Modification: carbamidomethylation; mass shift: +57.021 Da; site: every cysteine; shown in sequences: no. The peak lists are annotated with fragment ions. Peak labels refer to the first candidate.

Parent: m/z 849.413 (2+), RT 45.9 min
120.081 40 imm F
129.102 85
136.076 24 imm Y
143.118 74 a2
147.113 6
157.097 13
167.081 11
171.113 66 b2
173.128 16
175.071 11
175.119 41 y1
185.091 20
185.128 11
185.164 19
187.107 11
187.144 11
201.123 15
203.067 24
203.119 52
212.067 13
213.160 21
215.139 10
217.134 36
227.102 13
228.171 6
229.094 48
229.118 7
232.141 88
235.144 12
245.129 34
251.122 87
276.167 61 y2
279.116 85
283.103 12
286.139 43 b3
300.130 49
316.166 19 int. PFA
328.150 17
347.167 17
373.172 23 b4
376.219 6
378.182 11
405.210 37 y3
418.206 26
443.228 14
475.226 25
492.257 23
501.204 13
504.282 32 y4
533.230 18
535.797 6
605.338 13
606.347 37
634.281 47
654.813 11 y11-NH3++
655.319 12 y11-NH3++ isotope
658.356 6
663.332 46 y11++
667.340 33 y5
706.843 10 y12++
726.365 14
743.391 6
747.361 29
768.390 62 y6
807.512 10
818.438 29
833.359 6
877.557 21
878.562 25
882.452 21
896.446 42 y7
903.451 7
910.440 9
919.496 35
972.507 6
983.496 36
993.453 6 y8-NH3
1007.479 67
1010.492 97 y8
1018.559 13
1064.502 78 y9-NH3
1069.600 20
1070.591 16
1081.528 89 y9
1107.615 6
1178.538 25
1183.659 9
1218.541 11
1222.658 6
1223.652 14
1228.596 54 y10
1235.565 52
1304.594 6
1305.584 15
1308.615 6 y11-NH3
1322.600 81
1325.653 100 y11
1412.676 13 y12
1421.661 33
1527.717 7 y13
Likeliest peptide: GLDSPFANQTYVETR
Confidence: 99%
Elemental formula: C74H112N20O26
Theoretical neutral mass: 1696.8057 Da
Matched intensity: 39%
Bond coverage: 13 of 14
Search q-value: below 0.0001
Source protein: non-specific serine/threonine protein kinase (FRAAL2647, Q0RMF8)
Protein positions: 777-791
Taxon: Frankia alni
Neutral mass: 1696.811 Da

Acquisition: Sample source (organism): Frankia alni ACN14a. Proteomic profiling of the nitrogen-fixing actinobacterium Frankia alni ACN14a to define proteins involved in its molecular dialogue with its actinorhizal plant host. Experimental condition: strain: ACN14a. Digestion enzyme: trypsin. Instrument of acquisition: Q Exactive.